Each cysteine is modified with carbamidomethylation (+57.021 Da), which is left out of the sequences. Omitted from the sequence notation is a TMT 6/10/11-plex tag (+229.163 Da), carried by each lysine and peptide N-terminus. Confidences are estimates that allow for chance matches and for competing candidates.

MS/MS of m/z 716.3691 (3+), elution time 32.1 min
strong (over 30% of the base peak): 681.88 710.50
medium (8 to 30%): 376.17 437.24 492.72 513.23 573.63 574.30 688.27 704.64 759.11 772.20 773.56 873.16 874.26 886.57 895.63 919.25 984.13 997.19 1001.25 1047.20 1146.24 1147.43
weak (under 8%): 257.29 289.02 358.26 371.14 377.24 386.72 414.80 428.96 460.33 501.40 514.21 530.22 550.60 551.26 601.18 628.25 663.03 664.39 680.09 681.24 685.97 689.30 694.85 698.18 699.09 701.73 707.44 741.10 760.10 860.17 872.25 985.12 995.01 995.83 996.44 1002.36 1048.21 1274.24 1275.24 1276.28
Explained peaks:
376.17 → y1
513.23 → y2
628.25 → y3
772.20 → y5
873.16 → y6
437.24 → y6²⁺
1001.25 → y7
550.60 → y8²⁺
694.85 → y10²⁺
773.56 → y12²⁺
895.63 → y15²⁺
428.96 → b2
530.22 → b3
601.18 → b4
759.11 → b6
919.25 → b7
1047.20 → b8
1146.24 → b9
698.18 → y4-NH3
984.13 → y7-NH3
741.10 → b6-H2O
573.63 → b9²⁺ or y14³⁺
688.27 → b11²⁺ or b5
886.57 → b15²⁺ or y15-H2O²⁺
710.50 → prec-H2O³⁺
377.24 → y1 iso1
514.21 → y2 iso1
760.10 → b6 iso1
874.26 → y6 iso1
985.12 → y7-NH3 iso1
1002.36 → y7 iso1
1048.21 → b8 iso1
1147.43 → b9 iso1
Candidate peptides:
  QATASACQVQTGSDHK (99%)
Modified residues: only the fixed ones | Formula: C82[13C]8H149N25[15N]2O31S | Matched intensity: 61% | Bonds covered: 13 of 15 | Neutral mass: 2146.085 Da | Order not shown by the fragments: S5-A6, G12-S13

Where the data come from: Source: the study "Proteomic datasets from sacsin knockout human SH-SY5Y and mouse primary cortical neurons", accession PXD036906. Species sampled: Mus musculus. Peptides were produced with trypsin as the protease. For these spectra the fragmentation method was CID. Low-resolution MS/MS; allow 0.5 m/z on fragment masses.